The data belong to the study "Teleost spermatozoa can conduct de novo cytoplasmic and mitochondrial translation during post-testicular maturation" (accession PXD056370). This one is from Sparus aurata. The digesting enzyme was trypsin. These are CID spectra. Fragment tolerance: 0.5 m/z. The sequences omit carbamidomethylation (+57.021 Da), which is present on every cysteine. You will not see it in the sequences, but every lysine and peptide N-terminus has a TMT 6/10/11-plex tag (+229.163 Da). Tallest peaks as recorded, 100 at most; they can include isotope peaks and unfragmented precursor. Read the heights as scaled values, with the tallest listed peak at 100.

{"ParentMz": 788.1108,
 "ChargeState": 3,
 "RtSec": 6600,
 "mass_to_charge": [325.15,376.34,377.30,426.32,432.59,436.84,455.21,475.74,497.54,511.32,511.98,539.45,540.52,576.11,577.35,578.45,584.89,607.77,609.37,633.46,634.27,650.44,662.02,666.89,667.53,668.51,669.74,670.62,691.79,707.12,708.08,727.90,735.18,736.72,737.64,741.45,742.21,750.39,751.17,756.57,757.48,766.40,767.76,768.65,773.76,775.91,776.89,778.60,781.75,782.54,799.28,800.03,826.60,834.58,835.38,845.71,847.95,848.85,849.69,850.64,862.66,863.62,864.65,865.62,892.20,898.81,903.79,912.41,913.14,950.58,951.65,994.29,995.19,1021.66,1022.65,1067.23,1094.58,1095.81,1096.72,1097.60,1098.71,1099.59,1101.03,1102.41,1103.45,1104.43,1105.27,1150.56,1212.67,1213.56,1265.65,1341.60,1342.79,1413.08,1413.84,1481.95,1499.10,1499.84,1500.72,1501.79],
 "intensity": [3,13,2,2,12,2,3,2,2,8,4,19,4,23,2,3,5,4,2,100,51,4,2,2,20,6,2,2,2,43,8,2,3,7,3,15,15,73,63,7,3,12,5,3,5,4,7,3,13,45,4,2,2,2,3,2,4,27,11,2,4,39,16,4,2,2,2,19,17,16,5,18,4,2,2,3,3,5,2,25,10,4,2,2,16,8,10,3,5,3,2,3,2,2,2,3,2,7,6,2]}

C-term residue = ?
K, that is, lysine.

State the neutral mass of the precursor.
The calculation (m/z − 1.00728) × 3 returns 2361.311 Da.

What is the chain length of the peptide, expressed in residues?
The peptide has 14 residues.

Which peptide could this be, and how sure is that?
TKYGIEDFSPVQYK, confident, 99%

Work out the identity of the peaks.
* 633.46 = b7(2+)
* 750.39 = b9(2+)
* 782.54 = p-H2O(3+)
* 707.12 = b8(2+)
* 863.62 = y5
* 848.85 = b11(2+)
* 1097.60 = y7
* 576.11 = b6(2+)
* 667.53 = y3
* 539.45 = y2
* 912.41 = b12(2+)
* 994.29 = b13(2+)
* 864.65 = y5 13C
* 950.58 = y6
* 741.45 = b9-H2O(2+)
* 376.34 = y1
* 766.40 = y4
* 432.59 = y5(2+)
* 1098.71 = y7 13C
* 1499.84 = b9
* 756.57 = y11(2+)
* 1500.72 = b9 13C
* 668.51 = y3 13C
* 1212.67 = y8
* 951.65 = y6 13C
* 650.44 = y3-NH3
* 540.52 = y2 13C
* 1213.56 = y8 13C
* 1341.60 = y9
* 1021.66 = b5
* 834.58 = b3-NH3
* 1342.79 = y9 13C
* 1022.65 = b5 13C
* 377.30 = y1 13C